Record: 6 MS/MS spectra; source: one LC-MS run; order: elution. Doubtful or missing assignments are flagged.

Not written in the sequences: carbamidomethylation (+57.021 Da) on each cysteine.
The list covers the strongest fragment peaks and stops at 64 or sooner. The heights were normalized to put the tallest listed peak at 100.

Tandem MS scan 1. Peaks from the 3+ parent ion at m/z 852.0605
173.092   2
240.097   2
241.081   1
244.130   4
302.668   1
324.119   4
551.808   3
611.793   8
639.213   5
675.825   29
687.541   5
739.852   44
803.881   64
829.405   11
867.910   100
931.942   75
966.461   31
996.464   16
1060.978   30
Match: RAACEQLHQQQQQQQEETAAAT
Estimated confidence: 0.90
What each peak is: 173.092 [y_2-H2O], 244.130 [y_3-H2O], 611.793 [b_10²⁺], 675.825 [b_11²⁺], 739.852 [b_12²⁺], 803.881 [b_13²⁺], 829.405 [b_7], 867.910 [b_14²⁺], 931.942 [b_15²⁺], 966.461 [b_8], 996.464 [b_16²⁺], 1060.978 [b_17²⁺]

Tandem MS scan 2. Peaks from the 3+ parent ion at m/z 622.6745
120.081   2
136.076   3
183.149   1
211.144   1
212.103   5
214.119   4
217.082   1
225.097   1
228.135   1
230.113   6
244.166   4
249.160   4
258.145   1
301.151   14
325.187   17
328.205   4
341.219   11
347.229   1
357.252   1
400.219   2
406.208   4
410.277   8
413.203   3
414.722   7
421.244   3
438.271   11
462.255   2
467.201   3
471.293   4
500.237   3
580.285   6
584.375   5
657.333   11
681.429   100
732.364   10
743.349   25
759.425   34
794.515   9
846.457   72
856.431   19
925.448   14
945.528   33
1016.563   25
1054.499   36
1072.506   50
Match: YLSHNQLSEIPLNLPK
Estimated confidence: 0.99
What each peak is: 136.076 [imm(Y)], 183.149 [int. IP-CO], 211.144 [int. IP], 217.082 [int. SE], 225.097 [int. SH], 228.135 [int. LN], 244.166 [y_2], 249.160 [a_2], 325.187 [int. PLN], 341.219 [y_6²⁺], 357.252 [y_3], 438.271 [int. IPLN], 467.201 [int. SHNQ], 471.293 [y_4], 584.375 [y_5], 681.429 [y_6], 743.349 [b_6], 794.515 [y_7], 856.431 [b_7], 925.448 [b_8-H2O], 1054.499 [b_9-H2O], 1072.506 [b_9]

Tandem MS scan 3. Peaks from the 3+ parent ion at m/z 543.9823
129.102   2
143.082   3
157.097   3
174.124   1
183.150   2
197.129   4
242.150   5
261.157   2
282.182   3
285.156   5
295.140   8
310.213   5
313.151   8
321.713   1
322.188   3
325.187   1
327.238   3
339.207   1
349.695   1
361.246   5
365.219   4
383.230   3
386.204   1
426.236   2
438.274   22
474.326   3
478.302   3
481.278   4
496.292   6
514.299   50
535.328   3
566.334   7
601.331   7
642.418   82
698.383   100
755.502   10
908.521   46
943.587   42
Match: (+43.01)-LQPVLQPLPSPGVGGK
Estimated confidence: 0.85
What each peak is: 129.102 [a_1], 157.097 [b_1], 197.129 [int. PV], 242.150 [int. LQ], 261.157 [y_3], 285.156 [b_2], 310.213 [int. PVL], 325.187 [int. QPV], 349.695 [y_8²⁺], 438.274 [int. QPVL], 481.278 [b_4], 514.299 [y_6], 535.328 [int. PVLQP], 566.334 [y_12-H2O²⁺], 601.331 [y_7], 698.383 [y_8], 908.521 [y_10]

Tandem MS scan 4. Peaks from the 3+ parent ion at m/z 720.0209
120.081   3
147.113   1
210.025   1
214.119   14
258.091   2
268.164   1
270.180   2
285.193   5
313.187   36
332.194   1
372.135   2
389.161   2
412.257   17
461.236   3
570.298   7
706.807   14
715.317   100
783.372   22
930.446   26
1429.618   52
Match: (+43.01)-GLVVLGFPCNQFGHQENAK
Estimated confidence: 0.90
What each peak is: 120.081 [imm(F)], 147.113 [y_1], 214.119 [b_2], 258.091 [int. PC], 270.180 [int. VLG], 285.193 [a_3], 313.187 [b_3], 332.194 [y_3], 372.135 [int. PCN], 412.257 [b_4], 461.236 [y_4], 706.807 [y_12-NH3²⁺], 715.317 [y_12²⁺], 783.372 [y_7], 930.446 [y_8], 1429.618 [y_12]

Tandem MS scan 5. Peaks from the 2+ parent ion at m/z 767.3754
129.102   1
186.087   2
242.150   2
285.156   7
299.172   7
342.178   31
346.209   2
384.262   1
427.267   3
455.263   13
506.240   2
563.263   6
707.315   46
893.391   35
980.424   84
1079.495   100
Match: (+43.01)-LQGIVSWGSGCAQK
Estimated confidence: 0.90
What each peak is: 129.102 [a_1], 186.087 [int. QG], 285.156 [b_2], 299.172 [int. QGI], 342.178 [b_3], 346.209 [y_3], 427.267 [a_4], 455.263 [b_4], 506.240 [y_4], 563.263 [y_5], 707.315 [y_7], 893.391 [y_8], 980.424 [y_9], 1079.495 [y_10]

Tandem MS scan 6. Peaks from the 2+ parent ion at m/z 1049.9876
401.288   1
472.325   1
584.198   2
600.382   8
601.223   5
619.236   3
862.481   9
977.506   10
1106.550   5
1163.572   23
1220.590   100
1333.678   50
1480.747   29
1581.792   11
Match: (+43.01)-STNGDTFLGGEDFDQALLR
Estimated confidence: 0.75
What each peak is: 401.288 [y_3], 472.325 [y_4], 600.382 [y_5], 601.223 [b_6-H2O], 619.236 [b_6], 862.481 [y_7], 977.506 [y_8], 1106.550 [y_9], 1163.572 [y_10], 1220.590 [y_11], 1333.678 [y_12], 1480.747 [y_13], 1581.792 [y_14]

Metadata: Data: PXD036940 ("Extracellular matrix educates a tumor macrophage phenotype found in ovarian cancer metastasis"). organism=Homo sapiens. Decellularized tissue sections; ECM enriched, solubilized in 8 M urea, reduced, alkylated, Lys-C and trypsin digested; label-free nanoUPLC-MS/MS (Orbitrap), Mascot search. Conditions of this sample: clinical group: ovarian cancer metastasis; extract: ECM enrichment, urea solubilization, trypsin digest. Proteolysis: trypsin. Acquisition was done on Q Exactive.